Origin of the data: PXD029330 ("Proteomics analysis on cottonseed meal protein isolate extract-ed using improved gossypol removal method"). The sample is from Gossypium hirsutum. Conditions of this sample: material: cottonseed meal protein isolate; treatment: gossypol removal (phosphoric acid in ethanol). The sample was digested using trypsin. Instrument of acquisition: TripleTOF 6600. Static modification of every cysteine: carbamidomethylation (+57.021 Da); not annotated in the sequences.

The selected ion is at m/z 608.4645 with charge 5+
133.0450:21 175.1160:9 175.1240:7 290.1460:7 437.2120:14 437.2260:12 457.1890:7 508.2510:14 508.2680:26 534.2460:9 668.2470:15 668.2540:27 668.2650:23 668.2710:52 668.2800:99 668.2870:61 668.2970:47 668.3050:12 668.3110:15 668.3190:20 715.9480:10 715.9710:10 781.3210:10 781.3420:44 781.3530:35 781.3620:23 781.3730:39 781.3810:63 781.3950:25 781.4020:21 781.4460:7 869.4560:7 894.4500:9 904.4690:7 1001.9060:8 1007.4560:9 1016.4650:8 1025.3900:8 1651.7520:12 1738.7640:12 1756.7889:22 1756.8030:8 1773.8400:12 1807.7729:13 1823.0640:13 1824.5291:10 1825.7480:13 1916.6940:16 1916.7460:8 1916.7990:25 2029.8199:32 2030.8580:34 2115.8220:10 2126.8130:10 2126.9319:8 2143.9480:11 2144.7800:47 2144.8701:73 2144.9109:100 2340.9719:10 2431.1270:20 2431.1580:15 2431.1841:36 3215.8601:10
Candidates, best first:
  SRHQEEEEQGRESSSCNNLLCAFDR | 0.90
Mods: only the fixed ones
Formula: C119H188N42O48S2
Calculated monoisotopic mass: 3037.3003 Da
Share of listed intensity explained: 24%
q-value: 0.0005
Measured neutral mass: 3037.286 Da
Residues the ladder does not order: S1-E8, Q9-C16
What each peak is:
* 175.1160 = y1+
* 290.1460 = y2+
* 437.2120 = y3+
* 508.2510 = y4+
* 668.2800 = y5+
* 781.3620 = y6+
* 894.4500 = y7+
* 1007.4560 = y17++
* 1916.7990 = b16+
* 2030.8580 = b17+
* 2144.8701 = b18+
* 1738.7640 = b15-H2O+
* 2126.8130 = b18-H2O+